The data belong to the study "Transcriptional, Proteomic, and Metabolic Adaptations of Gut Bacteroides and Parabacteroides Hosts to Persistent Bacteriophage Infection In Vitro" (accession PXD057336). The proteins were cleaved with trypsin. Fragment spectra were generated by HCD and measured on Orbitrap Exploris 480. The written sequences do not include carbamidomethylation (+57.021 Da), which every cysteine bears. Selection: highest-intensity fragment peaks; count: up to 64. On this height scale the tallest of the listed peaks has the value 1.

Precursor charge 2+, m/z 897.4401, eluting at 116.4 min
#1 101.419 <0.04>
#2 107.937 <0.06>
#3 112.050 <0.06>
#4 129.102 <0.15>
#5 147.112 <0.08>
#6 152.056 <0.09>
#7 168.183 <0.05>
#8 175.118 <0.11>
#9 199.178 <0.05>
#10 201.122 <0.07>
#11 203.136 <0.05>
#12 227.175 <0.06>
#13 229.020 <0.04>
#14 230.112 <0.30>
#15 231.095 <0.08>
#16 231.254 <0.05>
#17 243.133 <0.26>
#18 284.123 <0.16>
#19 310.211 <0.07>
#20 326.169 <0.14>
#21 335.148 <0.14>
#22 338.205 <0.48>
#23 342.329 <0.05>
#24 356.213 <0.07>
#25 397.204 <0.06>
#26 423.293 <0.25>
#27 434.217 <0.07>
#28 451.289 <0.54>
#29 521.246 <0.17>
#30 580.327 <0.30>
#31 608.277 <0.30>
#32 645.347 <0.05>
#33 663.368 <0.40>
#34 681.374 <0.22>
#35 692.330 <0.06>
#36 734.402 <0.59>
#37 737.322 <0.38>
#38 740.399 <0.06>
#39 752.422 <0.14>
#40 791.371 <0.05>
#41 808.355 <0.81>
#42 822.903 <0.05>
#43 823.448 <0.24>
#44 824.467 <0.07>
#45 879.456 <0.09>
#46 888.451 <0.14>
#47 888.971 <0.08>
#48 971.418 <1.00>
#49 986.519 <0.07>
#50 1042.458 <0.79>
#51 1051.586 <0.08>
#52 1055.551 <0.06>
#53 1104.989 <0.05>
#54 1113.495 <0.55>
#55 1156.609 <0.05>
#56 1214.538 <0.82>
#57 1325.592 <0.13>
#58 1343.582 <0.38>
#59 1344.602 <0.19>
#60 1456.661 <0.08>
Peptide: (pyro)-QLLLETAAYAESSVCR
Confidence in the match: firm, 99%
Modified residues: cyclisation to pyroglutamate on the N-terminus; Elemental formula: C77H124N20O27S; Monoisotopic mass: 1792.8666 Da; Matched intensity: 78%; Backbone bonds with an ion: 13 of 15; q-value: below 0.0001
What each peak is: 175.118: y1 +R; 335.148: y2 +C; 434.217: y3 +V; 521.246: y4 +S; 608.277: y5 +S; 737.322: y6 +E; 808.355: y7 +A; 971.418: y8 +Y; 1042.458: y9 +A; 1113.495: y10 +A; 1214.538: y11 +T; 1343.582: y12 +E; 1456.661: y13 +L; 338.205: b3 +(pyro)-QLL; 451.289: b4 +L; 580.327: b5 +E; 681.374: b6 +T; 752.422: b7 +A; 823.448: b8 +A; 986.519: b9 +Y; 663.368: b6-H2O; 734.402: b7-H2O; 310.211: a3; 423.293: a4; 199.178: LL-CO internal; 227.175: LL internal; 231.095: ET internal; 243.133: LE internal; 356.213: LLE internal